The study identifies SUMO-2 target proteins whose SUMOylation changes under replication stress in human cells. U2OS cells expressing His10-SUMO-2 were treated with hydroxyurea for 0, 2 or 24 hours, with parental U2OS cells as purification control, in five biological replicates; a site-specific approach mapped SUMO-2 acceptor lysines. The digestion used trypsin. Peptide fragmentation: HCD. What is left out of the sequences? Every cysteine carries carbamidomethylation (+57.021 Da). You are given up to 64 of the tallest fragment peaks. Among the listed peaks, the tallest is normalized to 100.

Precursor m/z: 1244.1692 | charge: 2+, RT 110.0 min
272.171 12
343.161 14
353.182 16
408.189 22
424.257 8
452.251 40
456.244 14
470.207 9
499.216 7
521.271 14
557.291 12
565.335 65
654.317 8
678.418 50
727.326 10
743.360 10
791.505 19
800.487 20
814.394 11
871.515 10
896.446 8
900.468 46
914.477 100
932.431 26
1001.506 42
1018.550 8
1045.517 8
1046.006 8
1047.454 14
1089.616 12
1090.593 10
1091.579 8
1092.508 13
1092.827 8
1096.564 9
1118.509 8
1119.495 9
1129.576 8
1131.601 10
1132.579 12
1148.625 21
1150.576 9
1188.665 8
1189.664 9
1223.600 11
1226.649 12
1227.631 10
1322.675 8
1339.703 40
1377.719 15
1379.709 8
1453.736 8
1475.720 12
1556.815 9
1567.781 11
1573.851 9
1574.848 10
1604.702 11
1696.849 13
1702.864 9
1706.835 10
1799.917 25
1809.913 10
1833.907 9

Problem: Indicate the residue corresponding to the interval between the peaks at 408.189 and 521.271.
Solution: For a gap of 113.082, the match is leucine or isoleucine (L/I), with residue mass 113.084.

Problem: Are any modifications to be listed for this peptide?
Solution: Yep: cyclisation to pyroglutamate on the N-terminus.

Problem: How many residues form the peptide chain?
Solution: Residue count: 22.

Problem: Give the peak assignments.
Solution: y8 914.48 | b5 565.34 | b6 678.42 | y9 1001.51 | b4 452.25 | y12 1339.70 | y3 408.19 | b10 1148.63 | b7 791.51 | b3 353.18 | y4 521.27 | y15 1696.85 | y14 1567.78 | b14 iso1 1574.85 | y16 1809.91 | b10-NH3 1131.60 | b14 1573.85 | b14-NH3 1556.82 | y12-NH3 1322.68 | y16-H2O 2+ 896.45 | y18 2+ 1018.55 | y13 1453.74 | a4 424.26 | y10 1129.58 | y21 2+ 1188.67

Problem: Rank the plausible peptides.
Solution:
- (pyro)-QLQVLLLENNPLQSPPAQICTK - confident